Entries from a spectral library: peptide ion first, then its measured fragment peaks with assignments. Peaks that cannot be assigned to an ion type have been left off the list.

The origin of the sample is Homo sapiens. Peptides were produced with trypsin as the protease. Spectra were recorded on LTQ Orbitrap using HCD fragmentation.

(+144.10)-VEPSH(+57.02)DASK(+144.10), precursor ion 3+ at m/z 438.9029
216.187,5 = a1
244.181,8 = b1
254.125,4 = int. SH(+57.02)-CO
282.120,5 = int. SH(+57.02)
291.217,49 = y1
310.115,11 = int. H(+57.02)D
360.239,5 = y2-H2O
367.192,7 = b5-H2O 2+
370.695,3 = y5-H2O 2+
373.223,23 = b2
376.198,17 = b5 2+
378.250,53 = y2
379.701,31 = y5 2+
423.217,7 = y6 2+
424.706,6 = b6-H2O 2+
432.900,20 = precursor-H2O 3+
433.711,57 = b6 2+
449.287,100 = y3
462.738,4 = y7-H2O 2+
469.230,6 = b7 2+
470.276,9 = b3
471.743,31 = y7 2+
494.199,7 = int. PSH(+57.02)D
527.259,14 = y8-H2O 2+
529.312,7 = a4
539.298,30 = b4-H2O
546.303,5 = y4-H2O
557.308,22 = b4
564.314,72 = y4
ID confidence: probable